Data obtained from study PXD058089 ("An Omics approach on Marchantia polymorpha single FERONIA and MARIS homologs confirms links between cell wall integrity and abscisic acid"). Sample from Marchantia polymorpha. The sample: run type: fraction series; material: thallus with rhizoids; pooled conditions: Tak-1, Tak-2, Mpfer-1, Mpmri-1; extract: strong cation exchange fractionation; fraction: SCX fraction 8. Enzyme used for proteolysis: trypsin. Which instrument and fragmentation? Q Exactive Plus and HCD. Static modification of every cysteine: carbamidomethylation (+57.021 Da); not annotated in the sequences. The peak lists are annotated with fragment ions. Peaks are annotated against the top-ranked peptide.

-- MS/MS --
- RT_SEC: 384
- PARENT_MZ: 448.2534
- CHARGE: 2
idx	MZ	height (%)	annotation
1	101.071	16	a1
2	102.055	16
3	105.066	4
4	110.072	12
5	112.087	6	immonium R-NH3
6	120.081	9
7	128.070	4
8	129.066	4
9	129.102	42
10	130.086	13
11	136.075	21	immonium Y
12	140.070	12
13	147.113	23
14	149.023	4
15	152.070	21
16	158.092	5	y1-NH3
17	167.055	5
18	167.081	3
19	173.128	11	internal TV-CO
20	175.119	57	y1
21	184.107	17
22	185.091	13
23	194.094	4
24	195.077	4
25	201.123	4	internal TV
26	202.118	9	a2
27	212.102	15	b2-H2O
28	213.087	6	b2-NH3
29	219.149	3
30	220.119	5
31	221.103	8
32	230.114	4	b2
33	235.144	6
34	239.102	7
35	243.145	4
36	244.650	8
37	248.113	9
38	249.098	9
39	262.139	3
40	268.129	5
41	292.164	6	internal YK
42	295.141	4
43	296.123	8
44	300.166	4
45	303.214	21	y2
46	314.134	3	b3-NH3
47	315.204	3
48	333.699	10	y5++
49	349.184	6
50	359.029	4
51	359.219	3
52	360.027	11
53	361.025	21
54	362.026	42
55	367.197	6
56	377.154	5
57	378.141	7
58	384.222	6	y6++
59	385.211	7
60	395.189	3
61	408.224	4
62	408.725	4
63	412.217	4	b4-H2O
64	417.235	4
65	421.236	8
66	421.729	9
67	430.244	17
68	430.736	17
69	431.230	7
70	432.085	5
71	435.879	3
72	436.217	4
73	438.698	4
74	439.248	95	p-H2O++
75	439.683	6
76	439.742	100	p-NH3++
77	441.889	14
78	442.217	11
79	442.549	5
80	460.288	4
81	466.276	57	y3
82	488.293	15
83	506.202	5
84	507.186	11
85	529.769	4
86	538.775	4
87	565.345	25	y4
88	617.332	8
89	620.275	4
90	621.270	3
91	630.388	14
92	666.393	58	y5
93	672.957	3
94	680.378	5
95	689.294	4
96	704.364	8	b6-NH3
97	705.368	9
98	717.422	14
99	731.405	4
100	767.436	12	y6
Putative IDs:
1. QTTVYKR 0.99
Modified residues: none
Molecular formula: C39H66N12O12
Mass error: -0.1 ppm
Explained intensity: 46%
Cleavages seen: 6 of 6
Protein: ERBB-3 BINDING PROTEIN 1 (AXG93_1774s1310, A0A176W361)
Protein positions: 253-259
Organism: Marchantia polymorpha
Neutral mass: 894.492 Da
Stretches of unproven order: none